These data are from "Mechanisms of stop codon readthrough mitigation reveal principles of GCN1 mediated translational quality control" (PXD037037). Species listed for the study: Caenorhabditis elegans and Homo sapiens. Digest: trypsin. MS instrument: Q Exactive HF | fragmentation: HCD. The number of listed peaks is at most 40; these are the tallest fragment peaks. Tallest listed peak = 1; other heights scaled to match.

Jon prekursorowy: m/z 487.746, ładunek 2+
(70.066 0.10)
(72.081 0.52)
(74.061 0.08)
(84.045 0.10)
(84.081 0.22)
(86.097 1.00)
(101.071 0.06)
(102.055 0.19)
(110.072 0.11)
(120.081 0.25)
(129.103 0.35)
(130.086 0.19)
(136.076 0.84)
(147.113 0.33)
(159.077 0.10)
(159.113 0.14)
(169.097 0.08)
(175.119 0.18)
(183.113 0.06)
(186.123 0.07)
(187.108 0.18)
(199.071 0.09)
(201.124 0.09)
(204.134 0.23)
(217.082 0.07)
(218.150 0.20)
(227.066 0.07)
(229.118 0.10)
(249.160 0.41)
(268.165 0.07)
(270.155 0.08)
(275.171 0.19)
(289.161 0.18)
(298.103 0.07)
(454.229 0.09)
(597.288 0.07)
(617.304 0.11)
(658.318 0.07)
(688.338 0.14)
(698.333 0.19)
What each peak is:
Imm-L/I 86.097
Imm-Y 136.076
a(2) 249.160
y(1)-H2O 129.103
y(1) 147.113
Imm-K-NH3 84.081
y(2) 218.150
y(1)-NH3 130.086
y(6) 698.333
Imm-E 102.055
Imm-E-H2O 84.045
y(2)-NH3 201.124
Imm-T 74.061
y(5) 597.288
Interpretation: LYTSYEAK
Match confidence: 98%
Also possible: none close
Mods: none; Elemental formula: C45H67N9O15; Cleavages seen: 4 of 7; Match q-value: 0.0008; Protein: Clustered mitochondria protein homolog (clu-1, P34466); Position in protein: 547-554; Order taken from the database: L1-Y2, S4-E6